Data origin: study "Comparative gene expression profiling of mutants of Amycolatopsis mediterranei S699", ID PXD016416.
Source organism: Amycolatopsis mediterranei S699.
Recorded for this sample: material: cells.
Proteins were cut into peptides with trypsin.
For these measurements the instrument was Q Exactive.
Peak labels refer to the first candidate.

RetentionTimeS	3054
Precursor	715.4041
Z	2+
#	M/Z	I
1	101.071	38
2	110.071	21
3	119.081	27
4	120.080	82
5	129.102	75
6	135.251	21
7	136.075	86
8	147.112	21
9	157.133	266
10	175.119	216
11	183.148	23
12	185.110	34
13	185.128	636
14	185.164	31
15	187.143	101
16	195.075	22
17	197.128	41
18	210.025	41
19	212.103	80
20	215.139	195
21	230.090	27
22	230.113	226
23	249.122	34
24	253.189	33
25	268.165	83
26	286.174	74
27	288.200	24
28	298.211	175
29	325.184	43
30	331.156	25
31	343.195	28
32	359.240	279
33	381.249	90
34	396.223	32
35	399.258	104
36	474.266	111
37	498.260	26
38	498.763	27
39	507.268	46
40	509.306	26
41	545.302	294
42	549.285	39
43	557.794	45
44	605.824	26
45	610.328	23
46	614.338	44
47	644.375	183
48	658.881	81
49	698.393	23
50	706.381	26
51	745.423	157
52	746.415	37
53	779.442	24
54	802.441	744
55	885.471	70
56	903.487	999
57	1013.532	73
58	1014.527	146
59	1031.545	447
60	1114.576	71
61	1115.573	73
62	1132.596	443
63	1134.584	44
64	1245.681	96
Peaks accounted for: y1 +R (175.12) | y2 +L (288.20) | y3 +A (359.24) | y4 +D (474.27) | y5 +A (545.30) | y6 +V (644.38) | y7 +T (745.42) | y8 +G (802.44) | y9 +T (903.49) | y10 +Q (1031.55) | y11 +T (1132.60) | y12 +L (1245.68) | b2 +LA (185.13) | b3 +L (298.21) | b4 +T (399.26) | y9-H2O (885.47) | y10-H2O (1013.53) | y10-NH3 (1014.53) | y10-H2O 2+ (507.27) | y11-H2O (1114.58) | y11-NH3 (1115.57) | y11-H2O 2+ (557.79) | y12-H2O 2+ (614.34) | b4-H2O (381.25) | b5-H2O (509.31) | a2 (157.13) | int LT-CO (187.14) | int LT-H2O (197.13) | int TQ-H2O (212.10) | int LT (215.14) | int TQ (230.11) | int ALT-H2O (268.17) | int ALT (286.17) | int LTQ-H2O (325.18) | int LTQ (343.20) | imm(Q) (101.07)
Shortlist:
#1 LALTQTGTVADALR (99%)
Monoisotopic mass: 1428.7936 Da; Error: +0.0 ppm; Precursor neutral mass: 1428.794 Da; Order not fixed by the main ion series: L1-A2